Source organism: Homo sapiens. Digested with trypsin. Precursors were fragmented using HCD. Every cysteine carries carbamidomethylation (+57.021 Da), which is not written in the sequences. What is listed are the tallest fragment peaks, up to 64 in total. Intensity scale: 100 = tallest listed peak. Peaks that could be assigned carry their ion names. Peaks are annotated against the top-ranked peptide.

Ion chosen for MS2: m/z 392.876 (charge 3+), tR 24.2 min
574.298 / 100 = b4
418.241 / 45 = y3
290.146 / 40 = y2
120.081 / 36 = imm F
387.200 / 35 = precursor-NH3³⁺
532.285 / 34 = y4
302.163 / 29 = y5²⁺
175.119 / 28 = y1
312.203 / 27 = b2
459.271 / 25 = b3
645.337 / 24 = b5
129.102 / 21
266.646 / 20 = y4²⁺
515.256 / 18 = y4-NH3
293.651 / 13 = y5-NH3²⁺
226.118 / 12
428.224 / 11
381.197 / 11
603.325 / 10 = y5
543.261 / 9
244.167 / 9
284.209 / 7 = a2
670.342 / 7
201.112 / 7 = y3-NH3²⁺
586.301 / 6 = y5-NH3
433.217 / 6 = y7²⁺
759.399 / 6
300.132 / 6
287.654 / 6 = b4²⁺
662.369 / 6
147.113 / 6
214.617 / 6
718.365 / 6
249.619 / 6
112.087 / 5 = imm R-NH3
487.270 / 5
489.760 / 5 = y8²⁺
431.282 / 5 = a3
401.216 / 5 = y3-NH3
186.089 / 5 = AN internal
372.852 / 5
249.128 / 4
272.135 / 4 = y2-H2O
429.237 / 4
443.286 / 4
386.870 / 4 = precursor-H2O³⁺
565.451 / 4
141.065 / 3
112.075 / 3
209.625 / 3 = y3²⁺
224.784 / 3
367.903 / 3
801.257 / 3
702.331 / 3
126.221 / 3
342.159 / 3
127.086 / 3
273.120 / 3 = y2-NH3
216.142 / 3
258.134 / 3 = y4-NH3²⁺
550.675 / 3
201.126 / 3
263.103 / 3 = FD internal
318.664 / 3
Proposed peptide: [+42.0106]-RLFDANKDR
Match confidence: 0.99
PTMs: acetylation on the N-terminus
Share of listed intensity explained: 75%
Bond coverage: 8 of 8
Protein match: Glucose-6-phosphate isomerase (GPI, P06744)
Organism: Homo sapiens